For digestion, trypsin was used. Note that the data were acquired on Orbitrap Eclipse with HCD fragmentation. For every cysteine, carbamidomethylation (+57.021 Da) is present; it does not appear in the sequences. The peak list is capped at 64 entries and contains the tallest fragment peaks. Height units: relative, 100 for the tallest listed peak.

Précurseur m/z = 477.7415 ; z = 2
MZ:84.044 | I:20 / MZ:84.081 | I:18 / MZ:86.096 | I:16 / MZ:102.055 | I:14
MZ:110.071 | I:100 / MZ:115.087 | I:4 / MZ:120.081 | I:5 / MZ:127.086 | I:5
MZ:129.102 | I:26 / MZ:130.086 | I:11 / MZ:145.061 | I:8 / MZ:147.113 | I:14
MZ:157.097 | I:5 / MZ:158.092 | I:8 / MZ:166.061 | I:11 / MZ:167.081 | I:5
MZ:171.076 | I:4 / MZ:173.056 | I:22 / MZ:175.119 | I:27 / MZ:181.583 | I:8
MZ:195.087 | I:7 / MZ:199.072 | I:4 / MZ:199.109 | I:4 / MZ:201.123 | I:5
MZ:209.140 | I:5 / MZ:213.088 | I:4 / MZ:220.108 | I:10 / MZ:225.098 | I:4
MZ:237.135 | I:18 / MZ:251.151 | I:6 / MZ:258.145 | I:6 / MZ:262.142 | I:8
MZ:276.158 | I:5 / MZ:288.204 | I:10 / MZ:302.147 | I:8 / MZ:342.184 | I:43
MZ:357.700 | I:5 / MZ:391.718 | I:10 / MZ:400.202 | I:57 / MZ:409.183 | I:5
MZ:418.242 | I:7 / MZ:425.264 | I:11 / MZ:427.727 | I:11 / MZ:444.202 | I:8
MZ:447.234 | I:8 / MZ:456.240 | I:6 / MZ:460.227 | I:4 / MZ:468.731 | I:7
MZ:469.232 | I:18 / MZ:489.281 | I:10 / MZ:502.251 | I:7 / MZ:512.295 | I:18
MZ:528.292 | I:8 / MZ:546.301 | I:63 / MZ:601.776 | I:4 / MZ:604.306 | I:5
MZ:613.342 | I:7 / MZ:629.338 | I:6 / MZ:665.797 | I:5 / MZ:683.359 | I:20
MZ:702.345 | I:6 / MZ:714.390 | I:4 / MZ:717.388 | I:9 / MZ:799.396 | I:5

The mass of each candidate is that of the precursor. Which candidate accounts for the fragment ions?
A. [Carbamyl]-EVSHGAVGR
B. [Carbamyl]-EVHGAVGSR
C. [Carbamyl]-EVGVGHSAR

Select B ([Carbamyl]-EVHGAVGSR). The number of matched b and y ions is 5 for A, 9 for B and 5 for C.

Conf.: 90%
Peak labels: E-H2O immonium at 84.04, E immonium at 102.06, H immonium at 110.07, internal VG-CO at 129.10, a1 at 145.06, internal VG at 157.10, y1-NH3 at 158.09, b1 at 173.06, y1 at 175.12, internal HG at 195.09, internal VH-CO at 209.14, internal VH at 237.14, y3-NH3 at 302.15, y7^2 at 342.18, y8^2 at 391.72, b3 at 409.18, y4 at 418.24, precursor-NH3^2 at 469.23, y5 at 489.28, y6-H2O at 528.29, y6 at 546.30, y7 at 683.36